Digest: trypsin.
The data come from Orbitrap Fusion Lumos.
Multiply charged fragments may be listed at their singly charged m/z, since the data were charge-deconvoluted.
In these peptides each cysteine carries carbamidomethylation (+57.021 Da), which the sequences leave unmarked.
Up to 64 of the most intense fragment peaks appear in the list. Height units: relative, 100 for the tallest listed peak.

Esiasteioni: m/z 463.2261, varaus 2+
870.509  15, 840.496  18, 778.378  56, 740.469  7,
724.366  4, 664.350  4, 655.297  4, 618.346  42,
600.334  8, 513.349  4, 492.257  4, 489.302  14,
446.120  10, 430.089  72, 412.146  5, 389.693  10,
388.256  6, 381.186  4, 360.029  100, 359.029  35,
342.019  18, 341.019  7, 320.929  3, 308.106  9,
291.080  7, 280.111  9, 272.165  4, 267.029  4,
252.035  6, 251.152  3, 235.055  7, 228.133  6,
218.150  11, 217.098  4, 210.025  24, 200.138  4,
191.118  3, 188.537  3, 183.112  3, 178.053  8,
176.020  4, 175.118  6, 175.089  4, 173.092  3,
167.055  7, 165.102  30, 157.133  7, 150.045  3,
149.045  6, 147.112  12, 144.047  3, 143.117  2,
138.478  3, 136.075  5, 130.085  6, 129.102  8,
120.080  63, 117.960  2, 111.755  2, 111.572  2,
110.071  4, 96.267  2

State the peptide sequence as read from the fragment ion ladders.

The 2+ precursor ion, m/z 463.2261, has neutral mass 924.438 Da.

y series, read from the C-terminus, starting from water plus a proton (19.018):
y1 147.112: +128.094 = K
y2 218.150: +71.038 = A
y4 388.256: +170.106 = a gap consistent with A + V, or G + L/I
y5 489.302: +101.046 = T
y6 618.346: +129.044 = E
y7 778.378: +160.032 = C(+57.02)
Last y ion to MH+: 147.07 = F

Together the steps give FCET[170.106 Da]AK, with each open stretch written as its mass.

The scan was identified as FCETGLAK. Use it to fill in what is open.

GL weighs 170.106, for the gap of 170.106.
Whole peptide: calculated 924.438 Da, measured 924.438.

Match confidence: very high
Fragment assignments: immonium F (120.080); y7 (778.378); y6 (618.346); y5 (489.302); y1 (147.112); y2 (218.150); y7^2 (389.693); b2 (308.106); a2 (280.111); y1-H2O (129.102); y6-H2O (600.334); y4 (388.256); y1-NH3 (130.085); y2-H2O (200.138)